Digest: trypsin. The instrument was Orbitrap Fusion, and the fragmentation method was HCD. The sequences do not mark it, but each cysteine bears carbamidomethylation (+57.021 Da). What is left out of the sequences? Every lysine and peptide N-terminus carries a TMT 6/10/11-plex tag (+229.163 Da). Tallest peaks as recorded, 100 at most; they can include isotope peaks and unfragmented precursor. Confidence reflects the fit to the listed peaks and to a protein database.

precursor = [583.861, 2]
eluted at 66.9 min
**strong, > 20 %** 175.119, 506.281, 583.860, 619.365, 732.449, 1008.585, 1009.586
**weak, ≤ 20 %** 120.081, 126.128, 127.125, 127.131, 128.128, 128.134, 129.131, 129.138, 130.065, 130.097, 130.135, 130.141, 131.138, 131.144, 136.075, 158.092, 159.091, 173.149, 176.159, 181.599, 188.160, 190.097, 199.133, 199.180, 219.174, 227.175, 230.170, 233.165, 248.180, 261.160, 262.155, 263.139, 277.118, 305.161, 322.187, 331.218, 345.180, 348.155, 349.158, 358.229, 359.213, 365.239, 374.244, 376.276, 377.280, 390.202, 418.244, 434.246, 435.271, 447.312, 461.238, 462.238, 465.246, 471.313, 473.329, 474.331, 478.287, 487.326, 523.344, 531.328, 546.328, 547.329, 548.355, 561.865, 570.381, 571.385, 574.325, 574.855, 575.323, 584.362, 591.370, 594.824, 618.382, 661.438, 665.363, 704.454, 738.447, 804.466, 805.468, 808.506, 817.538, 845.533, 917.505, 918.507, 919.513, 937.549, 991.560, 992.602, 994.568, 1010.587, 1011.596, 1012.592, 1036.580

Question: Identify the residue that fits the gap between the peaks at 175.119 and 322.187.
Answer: Observed difference: 147.068. Matching residue: phenylalanine (F). Residue mass: 147.068.

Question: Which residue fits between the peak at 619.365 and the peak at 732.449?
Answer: Peak-to-peak difference 113.084; matches leucine or isoleucine (L/I), residue mass 113.084.

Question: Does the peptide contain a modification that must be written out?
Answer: No, nothing to report.

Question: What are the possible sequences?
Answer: EFLLIFR
Certainty: confident, 99%

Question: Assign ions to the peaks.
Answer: [(120.081, "imm. F"), (126.128, "reporter ion"), (127.125, "reporter ion"), (127.131, "reporter ion"), (128.128, "reporter ion"), (128.134, "reporter ion"), (129.131, "reporter ion"), (129.138, "reporter ion"), (130.135, "reporter ion"), (130.141, "reporter ion"), (131.138, "reporter ion"), (131.144, "reporter ion"), (158.092, "y1-NH3"), (175.119, "y1"), (199.180, "internal-LL-CO"), (227.175, "internal-LL"), (230.170, "cleaved tag"), (233.165, "internal-FL-CO"), (261.160, "internal-FL"), (305.161, "y2-NH3"), (322.187, "y2"), (359.213, "b1"), (374.244, "internal-FLL"), (418.244, "y3-NH3"), (435.271, "y3"), (478.287, "a2"), (487.326, "internal-FLLI"), (506.281, "b2"), (531.328, "y4-NH3"), (548.355, "y4"), (574.855, "precursor-H2O 2+"), (583.860, "precursor 2+"), (584.362, "precursor 2+ isotope"), (591.370, "a3"), (619.365, "b3"), (661.438, "y5"), (704.454, "a4"), (732.449, "b4"), (808.506, "y6"), (817.538, "a5"), (845.533, "b5"), (992.602, "b6")]

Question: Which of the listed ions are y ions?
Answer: y1, y2, y3, y4, y5 and y6.

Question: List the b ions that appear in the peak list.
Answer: b1, b2, b3, b4, b5 and b6.

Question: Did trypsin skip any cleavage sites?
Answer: Zero.